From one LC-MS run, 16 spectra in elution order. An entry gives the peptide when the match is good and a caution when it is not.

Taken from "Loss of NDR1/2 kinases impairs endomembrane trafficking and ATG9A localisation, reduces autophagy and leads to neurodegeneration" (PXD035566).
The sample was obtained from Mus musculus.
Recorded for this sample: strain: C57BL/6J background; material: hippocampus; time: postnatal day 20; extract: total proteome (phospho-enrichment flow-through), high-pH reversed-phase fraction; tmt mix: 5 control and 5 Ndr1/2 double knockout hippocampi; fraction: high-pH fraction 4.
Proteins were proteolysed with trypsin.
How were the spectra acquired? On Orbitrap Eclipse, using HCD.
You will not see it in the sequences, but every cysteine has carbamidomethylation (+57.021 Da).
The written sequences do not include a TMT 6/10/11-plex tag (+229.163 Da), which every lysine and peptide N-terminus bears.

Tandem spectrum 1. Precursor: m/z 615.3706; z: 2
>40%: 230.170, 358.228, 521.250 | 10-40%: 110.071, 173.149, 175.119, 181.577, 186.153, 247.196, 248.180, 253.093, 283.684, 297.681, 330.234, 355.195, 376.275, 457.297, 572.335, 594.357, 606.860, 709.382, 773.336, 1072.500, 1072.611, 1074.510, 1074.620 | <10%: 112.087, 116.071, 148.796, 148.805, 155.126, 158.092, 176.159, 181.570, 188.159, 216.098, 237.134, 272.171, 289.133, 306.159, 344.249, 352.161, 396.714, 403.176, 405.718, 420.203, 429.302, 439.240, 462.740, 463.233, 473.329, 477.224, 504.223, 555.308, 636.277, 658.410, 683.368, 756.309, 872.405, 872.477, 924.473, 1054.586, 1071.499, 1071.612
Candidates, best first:
- RADQGPK (confidence 35%)
What each peak is:
mz,ion
376.275,y1
473.329,y2
658.410,y4
572.335,b3
555.308,b3-NH3
683.368,b4-NH3
606.860,precursor-NH3++
112.087,R-NH3 immonium
230.170,cleaved tag

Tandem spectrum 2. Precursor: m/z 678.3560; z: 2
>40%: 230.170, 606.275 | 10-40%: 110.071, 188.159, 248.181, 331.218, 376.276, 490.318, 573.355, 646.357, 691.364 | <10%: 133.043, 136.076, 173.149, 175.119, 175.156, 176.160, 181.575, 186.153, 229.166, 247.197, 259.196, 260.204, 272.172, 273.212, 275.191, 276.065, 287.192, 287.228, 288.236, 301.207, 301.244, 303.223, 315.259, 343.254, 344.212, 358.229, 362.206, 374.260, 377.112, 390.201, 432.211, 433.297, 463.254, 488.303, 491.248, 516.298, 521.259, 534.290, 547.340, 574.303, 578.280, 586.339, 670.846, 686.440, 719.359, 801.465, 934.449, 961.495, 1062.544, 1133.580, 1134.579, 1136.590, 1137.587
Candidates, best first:
- TCDIM[Oxidation]GGK (confidence 90%)
What each peak is:
mz,ion
376.276,y1
433.297,y2
490.318,y3
331.218,b1
491.248,b2
606.275,b3
719.359,b4
573.355,y4-CH4SO
686.440,y5-CH4SO
801.465,y6-CH4SO
961.495,y7-CH4SO
303.223,a1
463.254,a2
578.280,a3
691.364,a4
646.357,precursor-CH4SO++
133.043,C(cam) immonium
230.170,cleaved tag

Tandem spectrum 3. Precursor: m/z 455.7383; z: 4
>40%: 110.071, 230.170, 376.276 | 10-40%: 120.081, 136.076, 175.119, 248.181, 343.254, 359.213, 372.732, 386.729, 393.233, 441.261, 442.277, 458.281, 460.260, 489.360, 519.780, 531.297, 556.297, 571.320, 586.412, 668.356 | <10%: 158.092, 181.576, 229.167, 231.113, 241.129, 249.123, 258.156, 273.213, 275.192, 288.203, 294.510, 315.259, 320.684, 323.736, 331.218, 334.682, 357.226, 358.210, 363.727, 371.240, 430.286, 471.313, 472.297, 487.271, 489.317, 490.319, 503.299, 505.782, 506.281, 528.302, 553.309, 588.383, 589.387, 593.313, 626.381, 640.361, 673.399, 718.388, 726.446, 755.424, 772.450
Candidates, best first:
- SRLGEHEFEALM[Oxidation]R (confidence 90%)
What each peak is:
mz,ion
175.119,y1
506.281,y4
772.450,b5
386.729,b5++
519.780,b7++
593.313,b8++
158.092,y1-NH3
258.156,y2-CH4SO
371.240,y3-CH4SO
442.277,y4-CH4SO
571.320,y5-CH4SO
718.388,y6-CH4SO
626.381,b4-NH3
755.424,b5-NH3
110.071,H immonium
120.081,F immonium
230.170,cleaved tag

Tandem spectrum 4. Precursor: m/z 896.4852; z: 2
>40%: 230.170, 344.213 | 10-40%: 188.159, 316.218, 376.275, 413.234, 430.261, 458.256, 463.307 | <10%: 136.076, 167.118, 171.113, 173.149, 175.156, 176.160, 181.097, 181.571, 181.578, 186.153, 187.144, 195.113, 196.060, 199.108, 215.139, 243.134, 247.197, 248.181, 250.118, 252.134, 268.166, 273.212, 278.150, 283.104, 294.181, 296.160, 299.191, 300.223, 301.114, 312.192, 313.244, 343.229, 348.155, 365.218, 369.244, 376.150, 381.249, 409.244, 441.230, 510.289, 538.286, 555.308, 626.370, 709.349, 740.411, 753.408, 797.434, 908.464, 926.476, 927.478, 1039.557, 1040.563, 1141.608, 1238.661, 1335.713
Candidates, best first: none found

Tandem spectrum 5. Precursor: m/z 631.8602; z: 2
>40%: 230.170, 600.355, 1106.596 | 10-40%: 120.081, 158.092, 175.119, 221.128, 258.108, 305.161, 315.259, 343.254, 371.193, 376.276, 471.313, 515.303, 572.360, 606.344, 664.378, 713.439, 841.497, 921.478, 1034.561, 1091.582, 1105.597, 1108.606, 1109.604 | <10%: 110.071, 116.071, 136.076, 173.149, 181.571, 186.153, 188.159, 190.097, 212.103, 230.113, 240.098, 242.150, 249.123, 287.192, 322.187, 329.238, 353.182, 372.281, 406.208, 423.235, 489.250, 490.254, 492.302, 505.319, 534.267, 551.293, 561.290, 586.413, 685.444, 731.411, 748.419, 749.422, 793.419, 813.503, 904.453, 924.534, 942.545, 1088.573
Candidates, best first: unidentified
A peptide near this m/z would explain some peaks: IQEIQTFR (2+, m/z 632.37): y1 175.119, y2 322.187, y3 423.235, b2 471.313, y4 551.293, b3 600.355, y5 664.378, b4 713.439, y6 793.419, b5 841.497, y7 921.478, b6 942.545

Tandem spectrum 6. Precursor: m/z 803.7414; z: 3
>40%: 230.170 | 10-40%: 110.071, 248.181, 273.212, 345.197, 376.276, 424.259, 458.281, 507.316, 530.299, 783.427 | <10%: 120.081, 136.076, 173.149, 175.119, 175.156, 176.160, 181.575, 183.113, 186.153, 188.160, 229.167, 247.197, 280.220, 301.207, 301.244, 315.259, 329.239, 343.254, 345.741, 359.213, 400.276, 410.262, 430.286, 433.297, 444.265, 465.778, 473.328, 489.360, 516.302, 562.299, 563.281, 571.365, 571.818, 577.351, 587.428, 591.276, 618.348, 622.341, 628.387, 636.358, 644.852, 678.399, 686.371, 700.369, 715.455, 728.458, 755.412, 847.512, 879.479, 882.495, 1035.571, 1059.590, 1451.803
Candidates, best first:
- KMEM[Oxidation]EM[Oxidation]EQVFEMK (confidence 99%)
What each peak is:
mz,ion
376.276,y1
507.316,y2
636.358,y3
783.427,y4
882.495,y5
587.428,b1
847.512,b3
424.259,b3++
562.299,b5++
618.348,y3-H2O
1059.590,b5-CH4SO
120.081,F immonium
230.170,cleaved tag

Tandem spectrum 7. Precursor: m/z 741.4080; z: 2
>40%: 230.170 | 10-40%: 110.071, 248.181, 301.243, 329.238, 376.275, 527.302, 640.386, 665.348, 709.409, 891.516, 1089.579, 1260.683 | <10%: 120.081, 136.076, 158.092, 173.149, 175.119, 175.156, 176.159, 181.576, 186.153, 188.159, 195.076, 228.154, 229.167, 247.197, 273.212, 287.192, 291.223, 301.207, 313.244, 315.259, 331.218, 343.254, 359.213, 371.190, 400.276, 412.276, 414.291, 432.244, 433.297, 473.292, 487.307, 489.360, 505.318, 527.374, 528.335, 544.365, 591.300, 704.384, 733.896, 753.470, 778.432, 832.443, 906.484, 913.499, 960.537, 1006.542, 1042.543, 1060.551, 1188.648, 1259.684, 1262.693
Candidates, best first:
- VM[Oxidation]DLICEK (confidence 99%)
What each peak is:
mz,ion
376.275,y1
505.318,y2
665.348,y3
778.432,y4
891.516,y5
1006.542,y6
329.238,b1
591.300,b3
704.384,b4
487.307,y2-H2O
1089.579,y7-CH4SO
412.276,b2-CH4SO
527.302,b3-CH4SO
640.386,b4-CH4SO
753.470,b5-CH4SO
913.499,b6-CH4SO
1042.543,b7-CH4SO
301.243,a1
709.409,precursor-CH4SO++
230.170,cleaved tag

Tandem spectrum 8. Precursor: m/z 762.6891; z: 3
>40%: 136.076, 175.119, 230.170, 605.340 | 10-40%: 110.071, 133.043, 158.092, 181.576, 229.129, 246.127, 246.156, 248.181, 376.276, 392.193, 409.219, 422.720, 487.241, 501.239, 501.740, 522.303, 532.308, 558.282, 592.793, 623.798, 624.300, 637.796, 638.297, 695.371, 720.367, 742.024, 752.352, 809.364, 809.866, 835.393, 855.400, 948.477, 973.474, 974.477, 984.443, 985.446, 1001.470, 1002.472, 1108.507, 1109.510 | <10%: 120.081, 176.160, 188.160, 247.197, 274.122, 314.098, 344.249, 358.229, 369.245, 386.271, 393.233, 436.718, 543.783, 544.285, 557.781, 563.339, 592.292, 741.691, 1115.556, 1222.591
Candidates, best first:
- RYYCELCLDDM[Oxidation]LYAR (confidence 99%)
What each peak is:
mz,ion
175.119,y1
246.156,y2
409.219,y3
522.303,y4
386.271,b1
436.718,b4++
1001.470,b5
501.239,b5++
557.781,b6++
637.796,b7++
809.364,b10++
158.092,y1-NH3
229.129,y2-NH3
392.193,y3-NH3
605.340,y5-CH4SO
720.367,y6-CH4SO
835.393,y7-CH4SO
948.477,y8-CH4SO
1108.507,y9-CH4SO
532.308,b2-NH3
695.371,b3-NH3
855.400,b4-NH3
984.443,b5-NH3
973.474,a5
133.043,C(cam) immonium
136.076,Y immonium
230.170,cleaved tag
501.740,b5++ 13C
558.282,b6++ 13C
974.477,a5 13C
985.446,b5-NH3 13C
1002.472,b5 13C
1109.510,y9-CH4SO 13C

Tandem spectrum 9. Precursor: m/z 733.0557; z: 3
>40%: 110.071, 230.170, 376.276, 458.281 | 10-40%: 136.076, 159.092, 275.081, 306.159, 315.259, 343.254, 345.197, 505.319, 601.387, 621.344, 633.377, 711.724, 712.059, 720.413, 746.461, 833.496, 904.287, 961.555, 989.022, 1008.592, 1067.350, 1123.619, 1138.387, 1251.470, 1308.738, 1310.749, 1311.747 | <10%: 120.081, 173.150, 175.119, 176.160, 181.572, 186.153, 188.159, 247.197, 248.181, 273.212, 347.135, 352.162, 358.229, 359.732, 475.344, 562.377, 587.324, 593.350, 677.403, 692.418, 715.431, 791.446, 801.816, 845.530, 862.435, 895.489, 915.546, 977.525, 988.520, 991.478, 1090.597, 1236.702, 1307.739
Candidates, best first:
- DIESSTEIM[Oxidation]LDRWK (confidence 99%)
What each peak is:
mz,ion
376.276,y1
359.732,y3++
345.197,b1
458.281,b2
587.324,b3
862.435,b6
991.478,b7
711.724,precursor-CH4SO+++
159.092,W immonium
230.170,cleaved tag

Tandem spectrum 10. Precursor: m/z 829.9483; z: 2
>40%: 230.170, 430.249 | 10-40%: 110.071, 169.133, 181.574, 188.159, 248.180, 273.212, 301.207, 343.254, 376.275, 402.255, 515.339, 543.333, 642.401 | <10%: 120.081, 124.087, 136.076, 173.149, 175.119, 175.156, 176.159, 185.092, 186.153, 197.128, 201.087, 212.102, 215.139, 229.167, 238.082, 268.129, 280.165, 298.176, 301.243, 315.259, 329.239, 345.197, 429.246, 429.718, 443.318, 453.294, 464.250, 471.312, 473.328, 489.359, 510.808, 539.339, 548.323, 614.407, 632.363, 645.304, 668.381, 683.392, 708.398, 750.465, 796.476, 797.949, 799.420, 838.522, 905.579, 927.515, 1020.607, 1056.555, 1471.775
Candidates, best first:
- LQM[Oxidation]ELMEYK (confidence 85%)
What each peak is:
mz,ion
376.275,y1
539.339,y2
668.381,y3
799.420,y4
343.254,b1
471.312,b2
683.392,b4-CH4SO
796.476,b5-CH4SO
927.515,b6-CH4SO
1056.555,b7-CH4SO
315.259,a1
443.318,a2
797.949,precursor-CH4SO++
136.076,Y immonium
230.170,cleaved tag
Further peaks fit a co-eluting peptide: AEIVPVTTTVLDDKGDK (3+, m/z 830.15): b2 430.249, b3 543.333, y3 548.323, b4 642.401, b6 838.522, y4 905.579, y5 1020.607

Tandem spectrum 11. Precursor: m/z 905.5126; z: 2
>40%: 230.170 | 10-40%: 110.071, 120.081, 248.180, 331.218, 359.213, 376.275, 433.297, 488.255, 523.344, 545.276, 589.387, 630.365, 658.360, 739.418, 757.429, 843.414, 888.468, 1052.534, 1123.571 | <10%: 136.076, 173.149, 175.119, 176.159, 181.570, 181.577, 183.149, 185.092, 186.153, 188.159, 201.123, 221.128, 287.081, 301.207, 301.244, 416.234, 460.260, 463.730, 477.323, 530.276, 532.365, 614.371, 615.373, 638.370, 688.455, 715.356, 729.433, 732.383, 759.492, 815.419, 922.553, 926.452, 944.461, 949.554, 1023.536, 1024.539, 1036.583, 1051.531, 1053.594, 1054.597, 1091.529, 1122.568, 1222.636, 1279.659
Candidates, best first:
- EEGIVMYAVGVGK (confidence 99%)
What each peak is:
mz,ion
376.275,y1
433.297,y2
532.365,y3
589.387,y4
688.455,y5
759.492,y6
922.553,y7
1053.594,y8
359.213,b1
488.255,b2
545.276,b3
658.360,b4
757.429,b5
888.468,b6
1051.531,b7
1122.568,b8
739.418,b5-H2O
331.218,a1
460.260,a2
630.365,a4
729.433,a5
1023.536,a7
136.076,Y immonium
230.170,cleaved tag
1024.539,a7 13C

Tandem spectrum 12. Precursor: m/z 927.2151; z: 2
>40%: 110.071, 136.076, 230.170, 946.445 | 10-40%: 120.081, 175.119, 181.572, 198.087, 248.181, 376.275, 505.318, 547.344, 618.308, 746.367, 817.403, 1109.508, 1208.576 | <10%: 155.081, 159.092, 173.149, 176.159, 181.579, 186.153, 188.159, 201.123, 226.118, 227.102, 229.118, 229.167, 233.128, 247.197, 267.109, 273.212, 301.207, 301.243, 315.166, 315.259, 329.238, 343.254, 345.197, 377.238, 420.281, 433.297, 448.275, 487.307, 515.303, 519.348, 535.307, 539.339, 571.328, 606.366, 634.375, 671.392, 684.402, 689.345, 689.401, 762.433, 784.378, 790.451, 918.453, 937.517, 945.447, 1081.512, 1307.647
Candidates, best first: unknown

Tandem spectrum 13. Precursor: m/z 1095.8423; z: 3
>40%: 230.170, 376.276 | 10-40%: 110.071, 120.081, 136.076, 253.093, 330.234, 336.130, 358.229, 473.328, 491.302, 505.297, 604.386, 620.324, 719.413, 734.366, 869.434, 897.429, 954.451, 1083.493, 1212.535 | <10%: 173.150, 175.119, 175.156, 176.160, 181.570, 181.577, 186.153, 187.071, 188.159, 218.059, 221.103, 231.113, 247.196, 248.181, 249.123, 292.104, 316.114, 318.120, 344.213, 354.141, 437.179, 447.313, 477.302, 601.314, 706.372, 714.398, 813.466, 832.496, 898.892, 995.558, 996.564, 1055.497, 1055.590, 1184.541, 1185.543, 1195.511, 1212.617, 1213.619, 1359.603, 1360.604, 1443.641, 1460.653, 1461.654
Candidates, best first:
- QFDNYGEEFTM[Oxidation]HDTIGCYLDIDK (confidence 99%)
What each peak is:
mz,ion
376.276,y1
491.302,y2
604.386,y3
719.413,y4
832.496,y5
995.558,y6
1212.617,y8
358.229,b1
505.297,b2
620.324,b3
734.366,b4
897.429,b5
954.451,b6
1083.493,b7
1212.535,b8
1359.603,b9
1460.653,b10
1195.511,b8-NH3
330.234,a1
477.302,a2
706.372,a4
869.434,a5
1055.497,a7
1184.541,a8
187.071,internal GE
218.059,internal GC
231.113,internal FT-H2O
249.123,internal FT
253.093,internal HD
316.114,internal GEE
336.130,internal HDT-H2O
354.141,internal HDT
110.071,H immonium
120.081,F immonium
136.076,Y immonium
230.170,cleaved tag
996.564,y6 13C
1185.543,a8 13C
1213.619,y8 13C
1360.604,b9 13C
1461.654,b10 13C

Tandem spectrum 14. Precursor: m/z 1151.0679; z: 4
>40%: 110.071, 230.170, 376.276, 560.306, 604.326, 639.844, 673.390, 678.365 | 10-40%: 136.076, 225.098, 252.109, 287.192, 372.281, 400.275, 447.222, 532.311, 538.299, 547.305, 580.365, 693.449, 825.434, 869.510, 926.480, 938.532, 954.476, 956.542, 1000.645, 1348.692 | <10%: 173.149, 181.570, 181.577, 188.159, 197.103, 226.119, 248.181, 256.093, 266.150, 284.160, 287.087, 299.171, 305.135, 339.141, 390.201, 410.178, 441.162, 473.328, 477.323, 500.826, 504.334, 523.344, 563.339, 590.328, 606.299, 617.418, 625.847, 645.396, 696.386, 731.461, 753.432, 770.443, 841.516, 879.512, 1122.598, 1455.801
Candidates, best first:
- CGLLPVSHNALLVGDM[Oxidation]AYYDFNGEM[Oxidation]EQEADRINLQK (confidence 90%)
What each peak is:
mz,ion
376.276,y1
504.334,y2
617.418,y3
731.461,y4
1000.645,y6
500.826,y6++
390.201,b1
447.222,b2
560.306,b3
673.390,b4
770.443,b5
869.510,b6
956.542,b7
547.305,b8++
604.326,b9++
639.844,b10++
696.386,b11++
938.532,b7-H2O
538.299,b8-H2O++
532.311,a3
645.396,a4
841.516,a6
197.103,internal SH-CO
225.098,internal SH
252.109,internal HN
266.150,internal PVS-H2O
284.160,internal PVS
299.171,internal NAL
339.141,internal SHN
410.178,internal SHNA
606.299,internal PVSHNA
110.071,H immonium
136.076,Y immonium
230.170,cleaved tag

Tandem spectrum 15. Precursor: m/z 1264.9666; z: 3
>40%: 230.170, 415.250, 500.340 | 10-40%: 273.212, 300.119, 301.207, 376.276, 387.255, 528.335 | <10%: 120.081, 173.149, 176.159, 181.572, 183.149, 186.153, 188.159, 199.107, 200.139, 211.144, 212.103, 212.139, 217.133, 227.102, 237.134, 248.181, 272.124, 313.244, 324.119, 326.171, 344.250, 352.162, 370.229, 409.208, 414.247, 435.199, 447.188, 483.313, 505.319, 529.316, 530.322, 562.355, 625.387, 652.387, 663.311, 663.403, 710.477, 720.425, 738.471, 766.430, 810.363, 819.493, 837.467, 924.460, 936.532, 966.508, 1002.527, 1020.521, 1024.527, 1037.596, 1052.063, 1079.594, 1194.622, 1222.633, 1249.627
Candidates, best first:
- ANIPIM[Oxidation]DTGENPEVPFPRDM[Oxidation]IDLEANFEK (confidence 90%)
What each peak is:
mz,ion
376.276,y1
505.319,y2
652.387,y3
766.430,y4
837.467,y5
966.508,y6
1079.594,y7
1194.622,y8
301.207,b1
415.250,b2
528.335,b3
625.387,b4
738.471,b5
936.532,b7-CH4SO
273.212,a1
387.255,a2
500.340,a3
710.477,a5
183.149,internal IP-CO
199.107,internal PE-CO
211.144,internal IP
212.103,internal NP
227.102,internal PE
326.171,internal PEV
120.081,F immonium
230.170,cleaved tag

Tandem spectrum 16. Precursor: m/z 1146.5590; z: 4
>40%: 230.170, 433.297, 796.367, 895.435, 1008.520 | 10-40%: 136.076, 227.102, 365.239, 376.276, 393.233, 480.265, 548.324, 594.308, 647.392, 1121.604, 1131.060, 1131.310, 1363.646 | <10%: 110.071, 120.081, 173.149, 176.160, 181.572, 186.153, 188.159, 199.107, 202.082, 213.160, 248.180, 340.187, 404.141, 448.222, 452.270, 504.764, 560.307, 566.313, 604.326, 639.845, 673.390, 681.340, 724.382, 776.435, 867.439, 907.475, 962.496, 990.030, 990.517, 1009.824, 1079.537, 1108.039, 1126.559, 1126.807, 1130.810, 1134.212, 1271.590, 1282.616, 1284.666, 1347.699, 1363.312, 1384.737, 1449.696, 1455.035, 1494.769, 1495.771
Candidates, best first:
- YSNSDVIIYVGCGERGNEMSEVLRDFPELTM[Oxidation]EVDGK (confidence 45%)
- YSNSDVIIYVGCGERGNEM[Oxidation]SEVLRDFPELTMEVDGK (confidence 45%)
These differ only in where the modification sits.
What each peak is for the first candidate:
mz,ion
376.276,y1
433.297,y2
548.324,y3
647.392,y4
776.435,y5
393.233,b1
480.265,b2
594.308,b3
681.340,b4
796.367,b5
895.435,b6
1008.520,b7
1121.604,b8
1284.666,b9
990.517,b7-H2O
365.239,a1
452.270,a2
566.313,a3
867.439,a6
199.107,internal PE-CO
202.082,internal SN
213.160,internal VI
227.102,internal PE
340.187,internal PEL
404.141,internal SNSD
120.081,F immonium
136.076,Y immonium
230.170,cleaved tag